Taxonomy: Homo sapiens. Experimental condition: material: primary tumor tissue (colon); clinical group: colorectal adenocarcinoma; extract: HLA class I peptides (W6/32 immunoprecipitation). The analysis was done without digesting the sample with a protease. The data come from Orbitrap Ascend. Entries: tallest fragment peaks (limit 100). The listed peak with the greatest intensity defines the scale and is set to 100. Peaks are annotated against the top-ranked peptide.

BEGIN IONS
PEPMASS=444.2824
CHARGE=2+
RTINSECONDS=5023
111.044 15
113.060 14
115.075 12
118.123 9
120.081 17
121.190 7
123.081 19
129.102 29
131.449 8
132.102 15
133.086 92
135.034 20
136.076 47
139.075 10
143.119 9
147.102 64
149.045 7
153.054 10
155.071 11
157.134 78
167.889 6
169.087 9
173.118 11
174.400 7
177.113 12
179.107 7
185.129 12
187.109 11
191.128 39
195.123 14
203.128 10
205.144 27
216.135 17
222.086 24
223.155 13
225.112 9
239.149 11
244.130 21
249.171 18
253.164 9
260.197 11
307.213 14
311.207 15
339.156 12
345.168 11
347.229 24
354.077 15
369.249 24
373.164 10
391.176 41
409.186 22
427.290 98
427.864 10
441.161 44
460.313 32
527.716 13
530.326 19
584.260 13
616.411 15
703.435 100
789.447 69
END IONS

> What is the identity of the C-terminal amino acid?
Leucine or isoleucine (L/I)

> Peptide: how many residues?
9 amino acid residues.

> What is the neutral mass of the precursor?
First m/z − 1.00728, then × 2: 886.550 Da.

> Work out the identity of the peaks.
132.102 = y1+ | 157.134 = a2+ | 185.129 = b2+ | 244.130 = internal-SGV | 260.197 = y2+ | 347.229 = y3+ | 460.313 = y4+ | 703.435 = y7+

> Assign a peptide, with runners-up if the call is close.
ALSGVLSKI (prob. 0.99)

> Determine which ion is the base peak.
The identity of the m/z 703.435 peak is y7+: the last 7 residues (SGVLSKI), charge 1+.

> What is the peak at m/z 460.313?
The ion at m/z 460.313 is y4+, corresponding to the last 4 residues (LSKI), charge 1+.